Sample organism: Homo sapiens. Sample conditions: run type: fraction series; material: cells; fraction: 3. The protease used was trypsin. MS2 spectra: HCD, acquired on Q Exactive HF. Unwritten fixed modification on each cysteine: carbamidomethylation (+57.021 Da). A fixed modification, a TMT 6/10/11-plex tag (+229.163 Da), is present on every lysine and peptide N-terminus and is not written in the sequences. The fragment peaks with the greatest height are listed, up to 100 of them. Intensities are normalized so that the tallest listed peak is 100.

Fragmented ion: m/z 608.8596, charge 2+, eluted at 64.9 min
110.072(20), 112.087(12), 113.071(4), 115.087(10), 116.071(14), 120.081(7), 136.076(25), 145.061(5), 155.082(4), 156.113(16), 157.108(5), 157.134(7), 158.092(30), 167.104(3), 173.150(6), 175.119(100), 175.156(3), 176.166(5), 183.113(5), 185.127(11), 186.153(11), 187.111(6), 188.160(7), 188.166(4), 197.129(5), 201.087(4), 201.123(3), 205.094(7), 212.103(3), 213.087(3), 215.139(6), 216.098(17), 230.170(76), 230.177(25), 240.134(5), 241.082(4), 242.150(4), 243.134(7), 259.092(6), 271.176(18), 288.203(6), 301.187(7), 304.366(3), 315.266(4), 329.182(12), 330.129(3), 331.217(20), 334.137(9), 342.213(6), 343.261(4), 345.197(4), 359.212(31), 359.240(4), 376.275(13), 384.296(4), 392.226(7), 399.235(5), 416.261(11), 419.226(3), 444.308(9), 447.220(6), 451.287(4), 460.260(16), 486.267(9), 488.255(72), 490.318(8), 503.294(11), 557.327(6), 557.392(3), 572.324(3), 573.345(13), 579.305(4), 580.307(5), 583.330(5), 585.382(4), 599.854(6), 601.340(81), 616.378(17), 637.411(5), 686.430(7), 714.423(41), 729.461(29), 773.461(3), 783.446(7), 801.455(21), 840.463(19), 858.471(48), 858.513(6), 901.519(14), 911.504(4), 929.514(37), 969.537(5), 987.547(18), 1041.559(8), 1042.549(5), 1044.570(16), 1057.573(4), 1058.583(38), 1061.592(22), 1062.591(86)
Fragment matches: 112.087 (imm. R-NH3) | 145.061 (int(SG)) | 157.108 (y1-H2O) | 157.134 (int(AL-CO)) | 158.092 (y1-NH3) | 175.119 (y1) | 183.113 (int(LS-H2O)) | 185.127 (int(AL)) | 201.123 (int(LS)) | 215.139 (int(EI-CO)) | 216.098 (int(SGA)) | 230.170 (tag ion) | 242.150 (int(GAL)) | 243.134 (int(EI)) | 271.176 (y2-NH3) | 288.203 (y2) | 329.182 (int(LSGA)) | 331.217 (a1) | 342.213 (y3-NH3) | 359.212 (b1) | 359.240 (y3) | 399.235 (y4-NH3) | 416.261 (y4) | 460.260 (a2) | 486.267 (y5-NH3) | 488.255 (b2) | 503.294 (y5) | 573.345 (a3) | 583.330 (b3-H2O) | 599.854 (prec-H2O++) | 601.340 (b3) | 616.378 (y6) | 686.430 (a4) | 714.423 (b4) | 729.461 (y7) | 773.461 (a5) | 783.446 (b5-H2O) | 801.455 (b5) | 840.463 (b6-H2O) | 858.471 (b6) | 901.519 (a7) | 911.504 (b7-H2O) | 929.514 (b7)
Assignment: EEILSGALR (confidence 98%)
Modified residues: only the fixed ones
Molecular formula: C50[13C]4H94N13[15N]O17
Monoisotopic mass: 1215.7026 Da
Cleavages seen: 8 of 8
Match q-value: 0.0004
Organism: Homo sapiens